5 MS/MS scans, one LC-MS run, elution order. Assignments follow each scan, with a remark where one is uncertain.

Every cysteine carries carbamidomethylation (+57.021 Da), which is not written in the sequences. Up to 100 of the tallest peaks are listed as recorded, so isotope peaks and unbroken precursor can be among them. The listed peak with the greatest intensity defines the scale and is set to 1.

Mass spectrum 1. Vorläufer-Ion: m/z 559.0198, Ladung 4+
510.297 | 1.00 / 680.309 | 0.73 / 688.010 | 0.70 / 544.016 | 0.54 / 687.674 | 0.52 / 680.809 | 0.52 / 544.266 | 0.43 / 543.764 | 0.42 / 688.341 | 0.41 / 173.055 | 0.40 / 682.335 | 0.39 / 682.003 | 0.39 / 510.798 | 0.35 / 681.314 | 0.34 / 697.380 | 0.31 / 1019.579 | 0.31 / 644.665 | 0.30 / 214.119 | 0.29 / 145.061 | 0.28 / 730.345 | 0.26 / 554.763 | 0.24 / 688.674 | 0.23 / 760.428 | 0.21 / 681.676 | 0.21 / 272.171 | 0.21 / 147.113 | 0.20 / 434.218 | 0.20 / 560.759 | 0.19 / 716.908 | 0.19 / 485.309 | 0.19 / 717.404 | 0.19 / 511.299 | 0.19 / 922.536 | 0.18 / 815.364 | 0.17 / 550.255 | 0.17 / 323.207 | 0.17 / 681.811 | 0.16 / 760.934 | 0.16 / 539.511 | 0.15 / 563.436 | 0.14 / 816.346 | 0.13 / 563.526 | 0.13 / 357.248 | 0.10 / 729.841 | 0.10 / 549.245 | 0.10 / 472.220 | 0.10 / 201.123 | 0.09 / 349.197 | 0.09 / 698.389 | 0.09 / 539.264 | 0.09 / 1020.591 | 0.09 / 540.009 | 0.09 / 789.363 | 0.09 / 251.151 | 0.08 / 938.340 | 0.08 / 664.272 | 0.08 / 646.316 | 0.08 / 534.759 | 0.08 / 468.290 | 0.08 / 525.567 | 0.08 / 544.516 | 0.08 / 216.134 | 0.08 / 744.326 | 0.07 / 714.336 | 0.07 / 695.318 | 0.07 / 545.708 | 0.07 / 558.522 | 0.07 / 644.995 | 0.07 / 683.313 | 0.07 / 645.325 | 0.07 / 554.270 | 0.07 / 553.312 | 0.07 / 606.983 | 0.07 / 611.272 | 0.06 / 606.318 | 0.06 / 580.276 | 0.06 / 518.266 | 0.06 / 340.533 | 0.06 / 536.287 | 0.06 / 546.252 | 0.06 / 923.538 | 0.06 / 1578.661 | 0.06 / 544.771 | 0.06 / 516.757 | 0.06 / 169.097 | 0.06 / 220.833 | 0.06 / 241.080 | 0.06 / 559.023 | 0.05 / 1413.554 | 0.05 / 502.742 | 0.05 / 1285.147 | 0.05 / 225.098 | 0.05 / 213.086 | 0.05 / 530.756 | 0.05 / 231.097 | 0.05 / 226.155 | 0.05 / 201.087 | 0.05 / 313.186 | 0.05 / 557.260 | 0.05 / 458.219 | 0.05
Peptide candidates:
1) [Carbamyl]-EEDCHSPTSKPPKPDQPLK, 0.99
Annotated peaks: 510.297 y9^2+ | 688.010 y18^3+ 13C | 687.674 y18^3+ | 688.341 y18^3+ 13C2 | 173.055 b1 | 510.798 y9^2+ 13C | 697.380 y6 | 1019.579 y9 | 644.665 y17^3+ | 145.061 a1 | 554.763 precursor-NH3^4+ | 688.674 y18^3+ 13C3 | 760.428 y14^2+ | 147.113 y1 | 716.908 y13^2+ | 485.309 y4 | 717.404 y13^2+ 13C | 511.299 y9^2+ 13C2 | 922.536 y8 | 323.207 internal-KPP | 760.934 y14^2+ 13C | 357.248 y3 | 349.197 y6^2+ | 698.389 y6 13C | 1020.591 y9 13C | 644.995 y17^3+ 13C | 645.325 y17^3+ 13C2 | 606.318 y16^3+ | 340.533 y9^3+ | 923.538 y8 13C | 559.023 precursor^4+ | 313.186 internal-SKP

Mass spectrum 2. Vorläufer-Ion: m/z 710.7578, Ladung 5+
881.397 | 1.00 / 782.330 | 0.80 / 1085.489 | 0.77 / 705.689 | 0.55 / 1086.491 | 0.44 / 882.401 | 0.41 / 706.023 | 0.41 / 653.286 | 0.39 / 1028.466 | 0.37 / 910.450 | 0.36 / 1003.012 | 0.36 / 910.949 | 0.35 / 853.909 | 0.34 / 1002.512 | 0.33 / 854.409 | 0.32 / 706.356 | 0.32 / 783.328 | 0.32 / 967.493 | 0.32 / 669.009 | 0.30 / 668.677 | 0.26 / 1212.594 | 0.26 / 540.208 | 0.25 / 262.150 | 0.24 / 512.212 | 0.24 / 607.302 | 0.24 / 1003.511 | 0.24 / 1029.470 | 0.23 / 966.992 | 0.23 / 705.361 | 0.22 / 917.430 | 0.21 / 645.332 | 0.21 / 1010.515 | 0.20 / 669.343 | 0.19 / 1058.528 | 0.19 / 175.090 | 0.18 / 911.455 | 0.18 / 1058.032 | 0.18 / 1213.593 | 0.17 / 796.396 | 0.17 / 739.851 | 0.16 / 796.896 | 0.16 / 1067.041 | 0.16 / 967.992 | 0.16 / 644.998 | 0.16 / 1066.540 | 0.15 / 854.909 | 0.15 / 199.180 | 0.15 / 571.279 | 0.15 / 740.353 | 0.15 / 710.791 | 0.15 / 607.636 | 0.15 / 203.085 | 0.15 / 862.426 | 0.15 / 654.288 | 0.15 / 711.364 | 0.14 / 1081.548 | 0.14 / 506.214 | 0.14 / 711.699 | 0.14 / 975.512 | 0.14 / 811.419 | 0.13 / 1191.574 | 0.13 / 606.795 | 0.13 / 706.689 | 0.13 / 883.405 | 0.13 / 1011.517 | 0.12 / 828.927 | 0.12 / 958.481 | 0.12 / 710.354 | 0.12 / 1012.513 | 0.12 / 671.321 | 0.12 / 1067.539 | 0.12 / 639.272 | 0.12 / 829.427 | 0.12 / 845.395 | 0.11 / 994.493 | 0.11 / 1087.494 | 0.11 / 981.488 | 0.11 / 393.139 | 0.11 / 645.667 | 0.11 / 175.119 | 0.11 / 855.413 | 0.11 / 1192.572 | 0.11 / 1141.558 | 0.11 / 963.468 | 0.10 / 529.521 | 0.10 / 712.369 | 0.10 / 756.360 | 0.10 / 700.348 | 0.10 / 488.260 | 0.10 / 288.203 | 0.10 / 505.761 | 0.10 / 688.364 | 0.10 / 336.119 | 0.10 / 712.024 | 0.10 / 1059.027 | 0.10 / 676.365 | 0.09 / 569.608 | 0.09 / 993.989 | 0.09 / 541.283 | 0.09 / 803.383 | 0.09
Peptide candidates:
1) [Carbamyl]-MALIQM[Oxidation]GSVEEAVQALIDLHNHDLGENHHLR, 0.60
2) [Carbamyl]-M[Oxidation]ALIQMGSVEEAVQALIDLHNHDLGENHHLR, 0.30
Positional isomers that this scan does not fully resolve.
Annotated peaks for the first candidate: 910.450 y15^2+ | 1003.012 y17^2+ 13C | 910.949 y15^2+ 13C | 853.909 y14^2+ | 1002.512 y17^2+ | 854.409 y14^2+ 13C | 967.493 y16^2+ 13C | 669.009 y17^3+ 13C | 668.677 y17^3+ | 607.302 y15^3+ | 1003.511 y17^2+ 13C2 | 966.992 y16^2+ | 645.332 y16^3+ 13C | 669.343 y17^3+ 13C2 | 1058.528 y18-NH3^2+ 13C | 911.455 y15^2+ 13C2 | 1058.032 y18-NH3^2+ | 796.396 y13^2+ | 739.851 y12^2+ | 796.896 y13^2+ 13C | 1067.041 y18^2+ 13C | 967.992 y16^2+ 13C2 | 644.998 y16^3+ | 1066.540 y18^2+ | 854.909 y14^2+ 13C2 | 740.353 y12^2+ 13C | 607.636 y15^3+ 13C | 862.426 y7 | 975.512 y8 | 958.481 y8-NH3 | 671.321 y11^2+ | 1067.539 y18^2+ 13C2 | 845.395 y7-NH3 | 994.493 y17-NH3^2+ 13C | 645.667 y16^3+ 13C2 | 175.119 y1 | 855.413 y14^2+ 13C3 | 488.260 y8^2+ | 288.203 y2 | 1059.027 y18-NH3^2+ 13C2 | 676.365 y5 | 569.608 y14^3+ | 993.989 y17-NH3^2+

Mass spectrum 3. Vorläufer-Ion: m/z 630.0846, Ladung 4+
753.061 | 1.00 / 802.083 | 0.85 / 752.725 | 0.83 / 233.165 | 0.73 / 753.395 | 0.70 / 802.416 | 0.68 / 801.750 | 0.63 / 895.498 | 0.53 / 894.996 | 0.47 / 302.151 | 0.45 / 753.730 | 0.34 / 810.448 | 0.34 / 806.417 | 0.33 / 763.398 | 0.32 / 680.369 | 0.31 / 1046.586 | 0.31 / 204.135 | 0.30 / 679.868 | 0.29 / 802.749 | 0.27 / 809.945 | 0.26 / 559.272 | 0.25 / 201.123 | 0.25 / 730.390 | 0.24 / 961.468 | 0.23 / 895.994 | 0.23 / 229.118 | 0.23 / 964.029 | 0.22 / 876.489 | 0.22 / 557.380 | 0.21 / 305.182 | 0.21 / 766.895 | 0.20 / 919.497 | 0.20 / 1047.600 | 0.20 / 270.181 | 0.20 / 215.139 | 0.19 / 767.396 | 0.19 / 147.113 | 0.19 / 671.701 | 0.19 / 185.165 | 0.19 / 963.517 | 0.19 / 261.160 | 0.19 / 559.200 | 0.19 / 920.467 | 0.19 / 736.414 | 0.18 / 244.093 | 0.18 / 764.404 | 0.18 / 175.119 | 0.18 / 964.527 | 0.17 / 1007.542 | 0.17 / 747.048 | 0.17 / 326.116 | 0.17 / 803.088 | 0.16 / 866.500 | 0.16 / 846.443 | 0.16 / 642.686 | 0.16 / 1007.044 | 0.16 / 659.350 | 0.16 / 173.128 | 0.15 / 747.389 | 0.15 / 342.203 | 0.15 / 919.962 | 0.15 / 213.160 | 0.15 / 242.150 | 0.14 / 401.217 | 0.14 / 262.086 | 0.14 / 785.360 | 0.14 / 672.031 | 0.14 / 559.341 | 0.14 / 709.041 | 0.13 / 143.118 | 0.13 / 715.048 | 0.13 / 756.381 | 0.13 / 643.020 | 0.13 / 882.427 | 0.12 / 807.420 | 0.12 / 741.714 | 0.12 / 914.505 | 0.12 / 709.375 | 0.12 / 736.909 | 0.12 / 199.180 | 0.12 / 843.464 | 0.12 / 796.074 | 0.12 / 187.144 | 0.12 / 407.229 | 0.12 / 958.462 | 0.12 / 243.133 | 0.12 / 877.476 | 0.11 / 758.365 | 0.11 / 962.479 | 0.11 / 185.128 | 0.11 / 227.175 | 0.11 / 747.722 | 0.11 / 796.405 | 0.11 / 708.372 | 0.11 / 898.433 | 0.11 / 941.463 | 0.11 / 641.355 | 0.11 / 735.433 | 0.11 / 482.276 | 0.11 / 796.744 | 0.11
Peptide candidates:
1) LFNESHGIFLGLQRIDEELTGK as its M+1 isotope, 0.90
Annotated peaks: 753.061 y20^3+ 13C | 802.083 y21^3+ 13C | 752.725 y20^3+ | 233.165 a2 | 753.395 y20^3+ 13C2 | 802.416 y21^3+ 13C2 | 801.750 y21^3+ | 895.498 y16^2+ 13C | 894.996 y16^2+ | 753.730 y20^3+ 13C3 | 810.448 y14^2+ 13C | 680.369 y12^2+ 13C | 204.135 y2 | 679.868 y12^2+ | 802.749 y21^3+ 13C3 | 809.945 y14^2+ | 201.123 y4-NH3^2+ | 895.994 y16^2+ 13C2 | 305.182 y3 | 147.113 y1 | 671.701 y18^3+ | 963.517 y17^2+ | 261.160 b2 | 736.414 y13^2+ | 1007.542 y18^2+ 13C | 642.686 y17^3+ | 1007.044 y18^2+ | 785.360 b7 | 672.031 y18^3+ 13C | 643.020 y17^3+ 13C | 736.909 y13^2+ 13C | 898.433 b8

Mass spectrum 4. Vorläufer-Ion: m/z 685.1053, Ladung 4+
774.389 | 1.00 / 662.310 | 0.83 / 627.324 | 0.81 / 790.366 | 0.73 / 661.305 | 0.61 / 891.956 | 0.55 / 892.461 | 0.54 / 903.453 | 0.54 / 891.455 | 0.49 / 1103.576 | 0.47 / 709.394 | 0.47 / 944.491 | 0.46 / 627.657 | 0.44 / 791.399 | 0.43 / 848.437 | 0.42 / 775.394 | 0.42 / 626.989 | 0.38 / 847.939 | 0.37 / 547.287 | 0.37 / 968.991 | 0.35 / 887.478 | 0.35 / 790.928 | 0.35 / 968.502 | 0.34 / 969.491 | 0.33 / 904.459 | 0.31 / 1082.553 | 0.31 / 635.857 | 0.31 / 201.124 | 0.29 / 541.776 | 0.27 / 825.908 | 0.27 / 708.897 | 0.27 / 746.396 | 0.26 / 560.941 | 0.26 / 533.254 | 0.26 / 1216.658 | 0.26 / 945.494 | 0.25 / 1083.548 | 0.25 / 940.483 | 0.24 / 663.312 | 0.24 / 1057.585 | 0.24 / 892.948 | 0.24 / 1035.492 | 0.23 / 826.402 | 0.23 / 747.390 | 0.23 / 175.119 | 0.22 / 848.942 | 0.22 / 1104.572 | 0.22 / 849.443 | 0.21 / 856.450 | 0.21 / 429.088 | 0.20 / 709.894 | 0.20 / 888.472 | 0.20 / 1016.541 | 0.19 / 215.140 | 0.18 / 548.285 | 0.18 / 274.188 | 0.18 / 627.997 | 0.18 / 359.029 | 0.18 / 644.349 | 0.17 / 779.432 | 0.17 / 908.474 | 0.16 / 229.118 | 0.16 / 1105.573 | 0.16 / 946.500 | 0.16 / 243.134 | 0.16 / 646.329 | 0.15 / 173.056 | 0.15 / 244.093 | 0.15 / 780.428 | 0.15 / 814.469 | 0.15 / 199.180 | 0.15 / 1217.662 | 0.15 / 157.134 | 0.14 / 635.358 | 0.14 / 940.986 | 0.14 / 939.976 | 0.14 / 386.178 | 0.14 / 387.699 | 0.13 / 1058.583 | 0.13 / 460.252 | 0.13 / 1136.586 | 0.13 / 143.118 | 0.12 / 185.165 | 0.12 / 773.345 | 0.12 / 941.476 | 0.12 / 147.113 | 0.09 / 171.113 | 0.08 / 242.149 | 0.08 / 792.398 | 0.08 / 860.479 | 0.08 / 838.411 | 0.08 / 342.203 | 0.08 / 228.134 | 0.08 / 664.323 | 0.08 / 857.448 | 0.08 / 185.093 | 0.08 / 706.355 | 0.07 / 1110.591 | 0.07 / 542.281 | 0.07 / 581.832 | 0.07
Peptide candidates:
1) RNDFQLIGIQDGYLSLLQDSGEVR as its M+1 isotope, 0.90
Annotated peaks: 774.389 b6 | 662.310 y6 | 790.366 y7 | 661.305 b5 | 903.453 y8 | 1103.576 y10 | 944.491 b8 | 775.394 b6 13C | 547.287 y5 | 887.478 b7 | 904.459 y8 13C | 746.396 a6 | 533.254 b4 | 1216.658 y11 | 945.494 b8 13C | 663.312 y6 13C | 1057.585 b9 | 175.119 y1 | 1104.572 y10 13C | 1016.541 y9 | 548.285 y5 13C | 274.188 y2 | 908.474 b16-H2O^2+ | 1105.573 y10 13C2 | 946.500 b8 13C2 | 1217.662 y11 13C | 386.178 b3 | 387.699 b6^2+ | 1058.583 b9 13C | 460.252 y4 | 773.345 y7-NH3

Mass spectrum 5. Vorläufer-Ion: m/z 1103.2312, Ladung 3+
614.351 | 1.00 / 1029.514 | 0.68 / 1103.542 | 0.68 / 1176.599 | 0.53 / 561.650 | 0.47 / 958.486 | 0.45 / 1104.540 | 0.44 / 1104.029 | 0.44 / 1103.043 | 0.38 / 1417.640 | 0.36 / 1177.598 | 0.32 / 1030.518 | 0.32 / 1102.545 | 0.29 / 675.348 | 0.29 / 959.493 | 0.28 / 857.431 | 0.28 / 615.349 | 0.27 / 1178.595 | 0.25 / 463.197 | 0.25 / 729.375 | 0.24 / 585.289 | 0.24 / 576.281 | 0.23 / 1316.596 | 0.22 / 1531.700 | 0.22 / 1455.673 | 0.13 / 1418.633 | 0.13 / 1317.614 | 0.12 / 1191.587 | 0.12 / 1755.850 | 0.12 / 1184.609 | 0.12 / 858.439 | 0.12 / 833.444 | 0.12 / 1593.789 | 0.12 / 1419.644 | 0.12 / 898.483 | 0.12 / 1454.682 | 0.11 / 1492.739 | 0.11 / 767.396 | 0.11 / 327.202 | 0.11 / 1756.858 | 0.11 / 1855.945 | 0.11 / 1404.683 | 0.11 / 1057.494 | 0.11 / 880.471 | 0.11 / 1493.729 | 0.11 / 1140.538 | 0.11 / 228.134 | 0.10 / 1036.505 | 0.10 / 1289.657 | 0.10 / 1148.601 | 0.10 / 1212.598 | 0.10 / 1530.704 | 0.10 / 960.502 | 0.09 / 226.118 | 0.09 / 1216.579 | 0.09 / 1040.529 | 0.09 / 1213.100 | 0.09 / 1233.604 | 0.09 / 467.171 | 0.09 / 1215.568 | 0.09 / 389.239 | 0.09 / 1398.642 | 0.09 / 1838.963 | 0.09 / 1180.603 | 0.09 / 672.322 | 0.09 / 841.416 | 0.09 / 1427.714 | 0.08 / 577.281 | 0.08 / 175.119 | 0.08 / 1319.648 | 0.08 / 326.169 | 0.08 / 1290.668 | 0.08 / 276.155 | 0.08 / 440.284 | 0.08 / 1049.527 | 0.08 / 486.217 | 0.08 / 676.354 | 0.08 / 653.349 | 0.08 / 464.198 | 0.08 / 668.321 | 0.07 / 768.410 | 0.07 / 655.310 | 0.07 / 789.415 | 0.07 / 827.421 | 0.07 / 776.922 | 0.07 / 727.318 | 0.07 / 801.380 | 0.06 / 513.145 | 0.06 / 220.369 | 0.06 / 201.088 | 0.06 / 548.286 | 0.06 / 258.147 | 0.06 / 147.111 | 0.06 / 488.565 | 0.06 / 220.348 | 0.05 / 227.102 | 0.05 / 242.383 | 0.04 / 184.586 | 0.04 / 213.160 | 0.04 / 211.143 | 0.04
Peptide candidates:
1) AEIGDVSILVNNAGVVYTSDLFATQDPQIEK as its M+1 isotope, 0.85
Annotated peaks: 614.351 y5 | 1029.514 y9 | 1176.599 y10 | 958.486 y8 | 1177.598 y10 13C | 1030.518 y9 13C | 959.493 y8 13C | 857.431 y7 | 615.349 y5 13C | 1178.595 y10 13C2 | 729.375 y6 | 585.289 b6 | 1755.850 y15 | 858.439 y7 13C | 898.483 b9 | 767.396 b8-H2O | 327.202 internal-LVN | 1756.858 y15 13C | 1404.683 y12 | 880.471 b9-H2O | 228.134 internal-AGV | 1289.657 y11 | 960.502 y8 13C2 | 226.118 internal-PQ | 389.239 y3 | 672.322 b7 | 1290.668 y11 13C | 276.155 y2 | 440.284 internal-ILVN | 486.217 b5 | 201.088 b2 | 258.147 y2-H2O | 147.111 y1 | 213.160 internal-LV

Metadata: The sample derives from Homo sapiens. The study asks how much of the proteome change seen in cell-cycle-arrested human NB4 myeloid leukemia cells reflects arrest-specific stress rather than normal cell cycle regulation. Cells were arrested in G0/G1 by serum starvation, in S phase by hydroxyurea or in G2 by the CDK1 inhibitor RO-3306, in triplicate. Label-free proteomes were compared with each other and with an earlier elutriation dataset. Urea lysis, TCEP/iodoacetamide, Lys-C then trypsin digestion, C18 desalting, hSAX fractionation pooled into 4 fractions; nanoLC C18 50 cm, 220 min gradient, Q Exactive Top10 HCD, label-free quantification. Experimental condition: strain: NB4; material: cells; medium: RPMI-1640; method: label-free nanoLC-MS/MS, Q Exactive, Top10 HCD. enzyme=trypsin. Method used for fragmentation: HCD.